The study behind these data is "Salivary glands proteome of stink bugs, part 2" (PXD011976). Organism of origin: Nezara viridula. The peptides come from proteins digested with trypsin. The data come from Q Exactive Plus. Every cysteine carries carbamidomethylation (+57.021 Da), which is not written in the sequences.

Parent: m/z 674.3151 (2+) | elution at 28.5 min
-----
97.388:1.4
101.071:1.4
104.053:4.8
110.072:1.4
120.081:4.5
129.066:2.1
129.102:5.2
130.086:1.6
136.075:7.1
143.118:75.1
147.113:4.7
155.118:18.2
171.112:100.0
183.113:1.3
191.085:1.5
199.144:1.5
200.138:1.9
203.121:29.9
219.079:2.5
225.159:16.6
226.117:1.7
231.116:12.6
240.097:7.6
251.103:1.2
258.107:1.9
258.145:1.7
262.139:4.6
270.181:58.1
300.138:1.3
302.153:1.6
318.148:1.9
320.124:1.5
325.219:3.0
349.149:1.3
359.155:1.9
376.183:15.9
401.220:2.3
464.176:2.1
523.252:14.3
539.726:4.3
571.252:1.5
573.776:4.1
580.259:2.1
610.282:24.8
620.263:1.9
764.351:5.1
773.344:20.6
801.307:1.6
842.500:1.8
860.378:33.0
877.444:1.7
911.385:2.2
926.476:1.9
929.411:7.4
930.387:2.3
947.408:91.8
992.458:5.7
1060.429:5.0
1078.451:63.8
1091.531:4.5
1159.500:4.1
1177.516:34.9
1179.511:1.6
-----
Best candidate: AVVMSSYSFNDK
Reliability: 99%
PTMs: none
Chemical formula: C59H90N14O20S
Monoisotopic mass: 1346.6177 Da
Precursor mass error: -1.5 ppm
Bonds covered: 10 of 11
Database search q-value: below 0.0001
Source protein: alpha-amylase (NEZAVI_LOCUS2885, A0A9P0EDS8)
Taxon: Nezara viridula
Order not fixed by the main ion series: A1-V2
Explained peaks: 171.112 [b2] | 947.408 [y8] | 143.118 [a2] | 1078.451 [y9] | 270.181 [b3] | 1177.516 [y10] | 860.378 [y7] | 203.121 [internal VM-CO] | 610.282 [y5] | 773.344 [y6] | 376.183 [y3] | 523.252 [y4] | 231.116 [internal VM] | 136.075 [imm. Y] | 129.102 [y1-H2O] | 1060.429 [y9-H2O] | 104.053 [imm. M] | 147.113 [y1] | 262.139 [y2] | 120.081 [imm. F] | 539.726 [y9^2+] | 1159.500 [y10-H2O] | 219.079 [internal MS] | 401.220 [b4] | 930.387 [y8-NH3] | 580.259 [y10-H2O^2+] | 464.176 [internal SFND] | 359.155 [y3-NH3] | 318.148 [internal VMS] | 130.086 [y1-NH3] | 191.085 [internal MS-CO] | 199.144 [internal VV] | 300.138 [internal VMS-H2O] | 349.149 [internal SFN] | 251.103 [internal SY]